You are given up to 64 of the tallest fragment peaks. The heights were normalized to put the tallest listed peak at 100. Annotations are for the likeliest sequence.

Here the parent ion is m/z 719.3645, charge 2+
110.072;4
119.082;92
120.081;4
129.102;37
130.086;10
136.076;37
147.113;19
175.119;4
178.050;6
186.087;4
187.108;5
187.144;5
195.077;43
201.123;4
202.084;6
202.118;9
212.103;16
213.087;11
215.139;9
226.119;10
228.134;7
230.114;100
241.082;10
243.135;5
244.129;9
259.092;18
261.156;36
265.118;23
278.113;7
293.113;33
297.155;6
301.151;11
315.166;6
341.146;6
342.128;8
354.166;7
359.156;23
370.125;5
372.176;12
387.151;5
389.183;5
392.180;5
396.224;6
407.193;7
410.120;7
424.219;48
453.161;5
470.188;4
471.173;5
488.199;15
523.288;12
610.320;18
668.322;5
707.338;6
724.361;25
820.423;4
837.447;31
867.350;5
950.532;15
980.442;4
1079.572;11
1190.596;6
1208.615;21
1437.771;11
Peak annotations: 129.102 [y1-H2O], 130.086 [y1-NH3], 136.076 [immonium Y], 147.113 [y1], 187.108 [int. SV], 202.084 [int. NS], 202.118 [a2], 212.103 [b2-H2O], 213.087 [b2-NH3], 215.139 [int. EI-CO], 228.134 [int. LN], 230.114 [b2], 241.082 [int. EE-H2O], 243.135 [int. EI], 244.129 [y2-NH3], 259.092 [int. EE], 261.156 [y2], 278.113 [int. YN], 297.155 [int. LNS-H2O], 301.151 [int. NSV], 315.166 [int. LNS], 341.146 [b3-H2O], 342.128 [b3-NH3], 354.166 [int. EEI-H2O], 359.156 [b3], 372.176 [int. EEI], 387.151 [int. QEE], 407.193 [y3-NH3], 424.219 [y3], 470.188 [b4-H2O], 471.173 [b4-NH3], 488.199 [b4], 523.288 [y4], 610.320 [y5], 707.338 [y6-NH3], 724.361 [y6], 820.423 [y7-NH3], 837.447 [y7], 950.532 [y8], 1079.572 [y9], 1190.596 [y10-H2O], 1208.615 [y10]
Rank 1: TQEEILNSVYNK
Assignment confidence: near certain
Calculated monoisotopic mass: 1436.7147 Da
Share of listed intensity explained: 70%
Backbone bonds with an ion: 10 of 11
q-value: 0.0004
Precursor neutral mass: 1436.714 Da
Order taken from the database: T1-Q2

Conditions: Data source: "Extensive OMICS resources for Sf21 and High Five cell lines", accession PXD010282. The study's record names Spodoptera frugiperda and Trichoplusia ni. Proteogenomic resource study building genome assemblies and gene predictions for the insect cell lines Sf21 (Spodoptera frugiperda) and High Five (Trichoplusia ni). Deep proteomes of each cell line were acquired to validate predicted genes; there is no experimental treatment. The sample: strain: Sf21; material: cells; extract: tryptic peptides, high pH reversed-phase prefractionated; method: MaxQuant Andromeda peak list, HCD FTMS. Cleavage enzyme: trypsin. Charge deconvolution was applied to those fragments whose charge was readable.